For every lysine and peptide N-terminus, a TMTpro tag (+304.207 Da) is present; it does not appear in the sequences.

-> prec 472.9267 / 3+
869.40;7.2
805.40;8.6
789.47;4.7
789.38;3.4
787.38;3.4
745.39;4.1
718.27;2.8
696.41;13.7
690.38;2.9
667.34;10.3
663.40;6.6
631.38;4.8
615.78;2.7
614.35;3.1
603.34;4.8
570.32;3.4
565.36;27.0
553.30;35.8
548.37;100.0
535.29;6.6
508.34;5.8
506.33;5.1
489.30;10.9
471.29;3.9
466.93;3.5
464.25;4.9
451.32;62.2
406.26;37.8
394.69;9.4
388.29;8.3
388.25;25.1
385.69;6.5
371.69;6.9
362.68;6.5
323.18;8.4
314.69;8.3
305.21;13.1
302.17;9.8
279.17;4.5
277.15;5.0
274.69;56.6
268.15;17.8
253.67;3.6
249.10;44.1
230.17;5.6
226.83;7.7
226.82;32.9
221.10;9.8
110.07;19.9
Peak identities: y1 +K = 451.32, y2 +P = 548.37, y2++ = 274.69, y3 +D = 663.40, b1 +T = 406.26, b2 +M[Oxidation] = 553.30, b3 +N = 667.34, b5 +SD = 869.40, b2-CH4SO = 489.30, b2-H2O = 535.29, b3-CH4SO = 603.34, b4-CH4SO = 690.38, b5-CH4SO = 805.40, tag ion = 305.21
Best hit: TM[Oxidation]NSDPK
Conf.: almost certain
Close rivals: none found
Modifications: oxidation on M2
Formula: C47[13C]14H103N11[15N]4O20S
Error: +0.5 ppm
Bond coverage: 6 of 6
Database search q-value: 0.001
Protein match: Uncharacterized protein (Bd2932, Q6MJ51)
Species: Bdellovibrio bacteriovorus

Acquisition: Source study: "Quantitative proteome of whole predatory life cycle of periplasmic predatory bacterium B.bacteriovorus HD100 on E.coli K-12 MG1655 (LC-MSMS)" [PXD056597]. The sample under study is from Bdellovibrio bacteriovorus HD100. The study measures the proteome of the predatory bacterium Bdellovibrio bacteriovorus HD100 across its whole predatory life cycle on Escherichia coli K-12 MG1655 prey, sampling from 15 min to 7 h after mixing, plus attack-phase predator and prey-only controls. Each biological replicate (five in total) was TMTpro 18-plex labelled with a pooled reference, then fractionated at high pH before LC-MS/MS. Conditions of this sample: strain: HD100 and K-12 MG1655; material: cell pellet; genotype: wild type; medium: Ca/HEPES buffer. Protein cleavage by trypsin. Instrument of acquisition: Orbitrap Fusion Lumos.